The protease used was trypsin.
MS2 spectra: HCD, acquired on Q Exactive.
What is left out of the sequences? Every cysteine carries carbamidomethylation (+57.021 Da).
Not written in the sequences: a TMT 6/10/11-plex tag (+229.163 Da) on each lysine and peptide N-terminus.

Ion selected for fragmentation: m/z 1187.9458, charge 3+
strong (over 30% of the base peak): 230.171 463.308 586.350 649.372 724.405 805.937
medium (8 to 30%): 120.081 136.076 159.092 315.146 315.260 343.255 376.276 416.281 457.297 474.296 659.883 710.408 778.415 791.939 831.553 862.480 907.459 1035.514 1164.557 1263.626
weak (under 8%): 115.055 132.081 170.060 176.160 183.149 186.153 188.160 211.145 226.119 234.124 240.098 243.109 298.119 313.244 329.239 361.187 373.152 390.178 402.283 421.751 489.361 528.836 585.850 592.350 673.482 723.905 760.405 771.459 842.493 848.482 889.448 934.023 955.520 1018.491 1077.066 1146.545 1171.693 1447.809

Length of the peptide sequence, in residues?
The peptide is 23 residues long.

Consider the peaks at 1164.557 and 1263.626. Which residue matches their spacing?
The two peaks differ by 99.069; this matches valine (V), residue mass 99.068.

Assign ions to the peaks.
376.276,y1 +K
463.308,y2 +S
592.350,y3 +E
649.372,y4 +G
778.415,y5 +E
907.459,y6 +E
1035.514,y7 +Q
1164.557,y8 +E
1263.626,y9 +V
343.255,b1 +I
474.296,b2 +M
831.553,b3 +K
416.281,b3++
528.836,b5++ +PQ
1171.693,b6 +D
586.350,b6++
659.883,b7++ +F
1447.809,b8 +E
724.405,b8++
805.937,b9++ +Y
862.480,b10++ +I
955.520,b11++ +W
760.405,y5-H2O
889.448,y6-H2O
1018.491,y7-NH3
1146.545,y8-H2O
315.260,a1
226.119,int PQ
243.109,int QN
315.146,int WQ
361.187,int NFV
390.178,int QNF
120.081,imm. F
136.076,imm. Y
159.092,imm. W
230.171,tag ion

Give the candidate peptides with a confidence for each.
IMKPQDFEYIWQNFVEQEEGESK
Assignment confidence: 99%
Close rivals: none close

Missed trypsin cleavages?
Missed sites: 0.